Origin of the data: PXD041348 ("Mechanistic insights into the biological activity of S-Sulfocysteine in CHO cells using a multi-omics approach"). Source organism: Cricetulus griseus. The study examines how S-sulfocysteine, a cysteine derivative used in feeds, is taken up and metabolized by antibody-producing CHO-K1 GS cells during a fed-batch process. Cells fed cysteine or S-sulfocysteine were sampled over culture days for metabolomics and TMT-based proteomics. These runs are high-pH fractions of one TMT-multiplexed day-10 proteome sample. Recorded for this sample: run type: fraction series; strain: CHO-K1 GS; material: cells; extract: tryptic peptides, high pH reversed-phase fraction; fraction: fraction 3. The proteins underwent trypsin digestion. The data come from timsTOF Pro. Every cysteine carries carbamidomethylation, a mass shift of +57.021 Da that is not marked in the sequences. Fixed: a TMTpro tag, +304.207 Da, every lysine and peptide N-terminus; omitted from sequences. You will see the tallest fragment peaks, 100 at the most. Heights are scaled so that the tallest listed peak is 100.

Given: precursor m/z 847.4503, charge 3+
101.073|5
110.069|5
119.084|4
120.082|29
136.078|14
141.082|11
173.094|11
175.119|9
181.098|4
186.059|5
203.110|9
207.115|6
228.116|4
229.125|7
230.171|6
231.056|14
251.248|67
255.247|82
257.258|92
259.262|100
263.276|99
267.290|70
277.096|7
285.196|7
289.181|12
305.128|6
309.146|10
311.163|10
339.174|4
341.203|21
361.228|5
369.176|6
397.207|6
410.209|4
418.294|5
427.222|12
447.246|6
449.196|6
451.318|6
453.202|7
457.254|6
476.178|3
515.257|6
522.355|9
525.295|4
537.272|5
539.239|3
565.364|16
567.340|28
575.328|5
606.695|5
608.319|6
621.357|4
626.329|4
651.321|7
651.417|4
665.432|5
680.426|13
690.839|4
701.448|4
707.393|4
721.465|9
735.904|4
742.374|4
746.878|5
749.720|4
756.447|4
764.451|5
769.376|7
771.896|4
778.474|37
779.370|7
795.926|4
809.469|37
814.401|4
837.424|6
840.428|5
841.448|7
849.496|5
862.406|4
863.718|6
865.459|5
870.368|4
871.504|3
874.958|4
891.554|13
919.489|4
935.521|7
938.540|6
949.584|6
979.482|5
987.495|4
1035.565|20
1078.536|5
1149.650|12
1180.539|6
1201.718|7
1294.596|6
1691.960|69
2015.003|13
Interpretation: LFVGGLGQGISEADLQNQFSR, 90%
Molecular formula: C106[13C]7H179N29[15N]2O35
Monoisotopic mass: 2539.3355 Da
Explained intensity: 12%
Bonds covered: 11 of 20
Observed mass: 2539.329 Da
Residues whose order the peaks leave open: V3-G4, G7-I10, S11-E12, A13-L15, Q18-S20
Annotation:
  175.119 y1
  537.272 y4
  651.321 y5
  779.370 y6
  1078.536 y9
  1294.596 y11
  418.294 b1
  565.364 b2
  721.465 b4
  778.474 b5
  891.554 b6
  979.482 y19-H2O 2+
  841.448 p-H2O 3+
  120.082 imm F